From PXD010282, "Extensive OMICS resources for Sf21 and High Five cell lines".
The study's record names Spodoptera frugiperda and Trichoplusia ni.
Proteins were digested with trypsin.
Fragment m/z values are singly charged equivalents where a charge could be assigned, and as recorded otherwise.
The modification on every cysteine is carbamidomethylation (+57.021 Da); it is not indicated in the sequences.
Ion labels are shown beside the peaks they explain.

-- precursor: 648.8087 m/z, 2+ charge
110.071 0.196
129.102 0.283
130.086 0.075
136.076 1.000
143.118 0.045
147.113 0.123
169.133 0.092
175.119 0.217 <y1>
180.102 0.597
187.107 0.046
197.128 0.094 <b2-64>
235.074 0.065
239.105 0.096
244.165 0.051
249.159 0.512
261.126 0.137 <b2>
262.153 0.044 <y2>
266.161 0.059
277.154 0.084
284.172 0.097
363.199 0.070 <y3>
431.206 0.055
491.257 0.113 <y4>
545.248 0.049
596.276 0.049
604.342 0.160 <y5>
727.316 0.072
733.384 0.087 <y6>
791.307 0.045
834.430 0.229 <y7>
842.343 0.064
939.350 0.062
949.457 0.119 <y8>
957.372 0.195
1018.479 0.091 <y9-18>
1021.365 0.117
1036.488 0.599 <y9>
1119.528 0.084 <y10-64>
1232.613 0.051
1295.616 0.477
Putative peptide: IM(+15.99)SDTEIQTSR (secure)
PTMs: oxidation on M2
Molecular formula: C51H89N15O22S
Precursor mass error: +0.1 ppm
Matched intensity: 30%
Cleavages seen: 9 of 10
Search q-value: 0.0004
Order taken from the database: I1-M2